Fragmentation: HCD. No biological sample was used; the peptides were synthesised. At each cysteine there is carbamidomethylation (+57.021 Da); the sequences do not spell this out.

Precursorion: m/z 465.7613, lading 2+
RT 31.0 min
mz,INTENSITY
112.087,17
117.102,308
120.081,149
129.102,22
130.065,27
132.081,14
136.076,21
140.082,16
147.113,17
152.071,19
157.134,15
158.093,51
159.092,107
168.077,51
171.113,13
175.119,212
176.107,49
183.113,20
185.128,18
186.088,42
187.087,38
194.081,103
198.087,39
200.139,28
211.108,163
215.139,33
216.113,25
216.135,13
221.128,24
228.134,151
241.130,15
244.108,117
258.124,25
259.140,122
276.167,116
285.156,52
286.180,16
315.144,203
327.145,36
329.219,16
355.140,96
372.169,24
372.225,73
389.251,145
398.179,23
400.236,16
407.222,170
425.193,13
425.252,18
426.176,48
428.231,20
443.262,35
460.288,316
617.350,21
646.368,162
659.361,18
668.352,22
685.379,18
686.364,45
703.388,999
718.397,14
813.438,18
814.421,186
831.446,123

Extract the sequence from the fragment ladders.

The neutral mass of the precursor (m/z 465.7613, 2+) is 929.508 Da.

The y ladder begins at 19.018 (water plus a proton) and is read from the C-terminus:
y1 175.119: +156.101 = R
y2 276.167: +101.048 = T
y3 389.251: +113.084 = L/I
y4 460.288: +71.037 = A
y5 646.368: +186.080 = W
y6 703.388: +57.020 = G
y7 831.446: +128.058 = Q
Subtracting the last y ion from MH+: 99.07 = V

b ladder as read from the N-terminus, with a proton (1.007) as the base:
b2 228.134: +227.127 = a gap that may be A + R, or L/I + N, or Q + V (this step gives no order)
b3 285.156: +57.022 = G

The sequence assigned to this spectrum is VQGWALTR, and its computed mass is 929.508 Da. The ladders do not distinguish L from I.

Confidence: firm
Ion assignments: 112.087 is immonium R-NH3 | 157.134 is int. AL-CO | 158.093 is y1-NH3 | 159.092 is immonium W | 175.119 is y1 | 185.128 is int. AL | 186.088 is int. QG | 200.139 is a2 | 211.108 is b2-NH3 | 215.139 is int. LT | 216.113 is int. GW-CO | 228.134 is b2 | 244.108 is int. GW | 258.124 is int. WA | 259.140 is y2-NH3 | 276.167 is y2 | 285.156 is b3 | 315.144 is int. GWA | 372.169 is int. QGW | 372.225 is y3-NH3 | 389.251 is y3 | 407.222 is y7-H2O(2+) | 428.231 is int. GWAL | 443.262 is y4-NH3 | 460.288 is y4 | 646.368 is y5 | 685.379 is y6-H2O | 686.364 is y6-NH3 | 703.388 is y6 | 813.438 is y7-H2O | 814.421 is y7-NH3 | 831.446 is y7